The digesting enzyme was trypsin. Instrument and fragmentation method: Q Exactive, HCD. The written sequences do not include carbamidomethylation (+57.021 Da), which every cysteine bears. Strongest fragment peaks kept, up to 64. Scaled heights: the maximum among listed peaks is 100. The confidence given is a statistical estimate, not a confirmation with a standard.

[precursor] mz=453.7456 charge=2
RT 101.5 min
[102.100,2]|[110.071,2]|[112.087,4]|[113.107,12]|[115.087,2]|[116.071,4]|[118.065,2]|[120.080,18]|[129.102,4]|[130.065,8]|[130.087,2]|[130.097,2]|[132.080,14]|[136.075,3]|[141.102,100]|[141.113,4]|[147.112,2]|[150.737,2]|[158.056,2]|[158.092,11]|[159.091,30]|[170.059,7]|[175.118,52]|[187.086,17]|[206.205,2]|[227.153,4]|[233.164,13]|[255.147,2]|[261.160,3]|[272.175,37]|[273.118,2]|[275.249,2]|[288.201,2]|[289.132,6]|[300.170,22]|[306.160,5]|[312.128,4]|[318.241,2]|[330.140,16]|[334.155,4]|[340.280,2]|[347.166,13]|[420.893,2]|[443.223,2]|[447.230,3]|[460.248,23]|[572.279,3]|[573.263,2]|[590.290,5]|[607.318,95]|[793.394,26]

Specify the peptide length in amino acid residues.
7 amino acid residues.

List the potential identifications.
  IWFIGDR, 98%

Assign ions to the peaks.
- 175.118: y1
- 347.166: y3
- 460.248: y4
- 607.318: y5
- 793.394: y6
- 300.170: b2
- 158.092: y1-NH3
- 273.118: y2-NH3
- 330.140: y3-NH3
- 443.223: y4-NH3
- 590.290: y5-NH3
- 272.175: a2
- 233.164: int. FI-CO
- 261.160: int. FI
- 306.160: int. WF-CO
- 334.155: int. WF
- 112.087: R-NH3 immonium
- 120.080: F immonium
- 159.091: W immonium